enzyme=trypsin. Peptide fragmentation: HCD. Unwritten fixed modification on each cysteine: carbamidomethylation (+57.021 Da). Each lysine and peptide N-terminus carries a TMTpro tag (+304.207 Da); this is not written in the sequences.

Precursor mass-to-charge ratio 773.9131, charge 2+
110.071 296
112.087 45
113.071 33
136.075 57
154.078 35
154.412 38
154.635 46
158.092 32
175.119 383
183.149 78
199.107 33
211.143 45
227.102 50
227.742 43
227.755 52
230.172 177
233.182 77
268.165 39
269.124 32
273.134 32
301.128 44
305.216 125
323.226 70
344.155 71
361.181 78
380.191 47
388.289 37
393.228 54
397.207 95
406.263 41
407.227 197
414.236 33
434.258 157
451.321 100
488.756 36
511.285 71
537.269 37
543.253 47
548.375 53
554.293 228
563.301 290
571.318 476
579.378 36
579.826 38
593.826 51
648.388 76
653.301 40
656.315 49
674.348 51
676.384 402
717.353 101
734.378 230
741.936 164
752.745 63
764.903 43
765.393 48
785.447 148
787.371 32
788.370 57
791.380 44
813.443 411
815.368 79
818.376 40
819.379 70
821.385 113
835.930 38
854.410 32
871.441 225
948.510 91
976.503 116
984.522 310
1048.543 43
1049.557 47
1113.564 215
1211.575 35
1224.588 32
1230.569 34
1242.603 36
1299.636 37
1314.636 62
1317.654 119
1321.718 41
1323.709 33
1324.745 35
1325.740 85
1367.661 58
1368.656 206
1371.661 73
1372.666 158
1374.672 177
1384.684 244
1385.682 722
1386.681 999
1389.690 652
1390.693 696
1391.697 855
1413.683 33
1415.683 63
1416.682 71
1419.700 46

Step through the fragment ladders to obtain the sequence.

The 2+ precursor at m/z 773.9131 corresponds to a neutral mass of 1545.812 Da.

y ions in order from the C-terminus, measured from water plus a proton (19.018):
y1 175.119: +156.101 = R
y? 361.181: +186.062 = a mass that would fit W, or A + D, or E + G
y? 571.318: +210.137 = a mass that would fit L/I + P
y? 734.378: +163.060 = Y
y? 871.441: +137.063 = H
y? 984.522: +113.081 = L/I
y? 1113.564: +129.042 = E
MH+ exceeds the last y ion by 433.25, corresponding to E with the terminal +304.21

Reading the b ions from the N-terminus, with a proton (1.007) as the start:
b1 434.258: +433.251 = E with the terminal +304.21
b2 563.301: +129.043 = E
b3 676.384: +113.083 = L/I
b4 813.443: +137.059 = H
b5 976.503: +163.060 = Y

From these steps alone: EELHY[210.137 Da][186.062 Da]R. Mass does not tell L from I, so L stands for either.

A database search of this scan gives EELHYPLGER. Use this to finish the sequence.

The gap of 210.137 is PL, calculated 210.137.
The gap of 186.062 is GE, calculated 186.064.
The whole peptide comes to 1545.811 Da, against 1545.812 measured.

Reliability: secure
Ion assignments: 571.318 [y5], 813.443 [b4], 676.384 [b3], 175.119 [y1], 984.522 [y8], 110.071 [immonium H], 563.301 [b2], 734.378 [y6], 554.293 [y5-17], 871.441 [y7], 1113.564 [y9], 434.258 [b1], 785.447 [a4], 305.216 [whole tag], 976.503 [b5], 717.353 [y6-17], 397.207 [int. PLGE], 948.510 [a5], 361.181 [y3], 648.388 [a3], 344.155 [y3-17], 136.075 [immonium Y], 593.826 [b7(2+)], 765.393 [precursor-17(2+)], 543.253 [int. ELHY], 380.191 [int. ELH], 112.087 [immonium R-17], 764.903 [precursor-18(2+)], 406.263 [a1], 268.165 [int. PLG], 488.756 [b5(2+)], 854.410 [y7-17], 158.092 [y1-17]